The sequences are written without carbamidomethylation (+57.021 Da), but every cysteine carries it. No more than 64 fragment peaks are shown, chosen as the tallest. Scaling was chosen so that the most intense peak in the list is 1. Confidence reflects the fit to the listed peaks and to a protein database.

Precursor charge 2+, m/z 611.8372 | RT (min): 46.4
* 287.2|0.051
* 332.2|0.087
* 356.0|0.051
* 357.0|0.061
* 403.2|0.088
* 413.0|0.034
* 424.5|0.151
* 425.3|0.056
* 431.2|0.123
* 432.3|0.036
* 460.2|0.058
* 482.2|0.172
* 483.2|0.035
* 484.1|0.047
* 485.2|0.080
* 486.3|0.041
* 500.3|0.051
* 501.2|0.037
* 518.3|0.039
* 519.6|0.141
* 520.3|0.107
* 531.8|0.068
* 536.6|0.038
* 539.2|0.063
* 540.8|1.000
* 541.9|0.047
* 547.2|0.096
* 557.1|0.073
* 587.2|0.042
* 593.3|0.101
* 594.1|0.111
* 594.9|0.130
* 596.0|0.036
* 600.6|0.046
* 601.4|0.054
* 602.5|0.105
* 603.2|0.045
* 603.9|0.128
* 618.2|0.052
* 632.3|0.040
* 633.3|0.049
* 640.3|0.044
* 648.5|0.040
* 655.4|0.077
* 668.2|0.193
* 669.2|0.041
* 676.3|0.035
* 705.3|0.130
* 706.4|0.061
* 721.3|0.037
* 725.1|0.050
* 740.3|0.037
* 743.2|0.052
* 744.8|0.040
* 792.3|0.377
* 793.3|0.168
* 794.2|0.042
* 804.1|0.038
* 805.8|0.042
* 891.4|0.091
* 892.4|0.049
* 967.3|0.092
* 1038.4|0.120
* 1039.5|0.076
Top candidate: IAFVSSASALEK
Chance of being right: 99%
Modified residues: none
Intensity explained: 33%
Bond coverage: 7 of 11
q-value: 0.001
Precursor neutral mass: 1221.660 Da
Stretches of unproven order: I1-A2, A9-K12
Fragment assignments:
- b3, 332.2
- a4, 403.2
- b4, 431.2
- b4 M+1, 432.3
- y4, 460.2
- b5-H2O, 500.3
- b5, 518.3
- y10++, 519.6
- y5, 547.2
- b6-H2O, 587.2
- y6, 618.2
- b7, 676.3
- y7, 705.3
- y7 M+1, 706.4
- y8, 792.3
- y8 M+1, 793.3
- y9, 891.4
- y9 M+1, 892.4
- y10, 1038.4
- y10 M+1, 1039.5

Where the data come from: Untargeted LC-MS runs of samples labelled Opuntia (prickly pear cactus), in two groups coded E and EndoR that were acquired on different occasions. Protein digestion was performed with trypsin. The fragmentation method was CID. The fragment scans are low resolution (about ±0.5 m/z).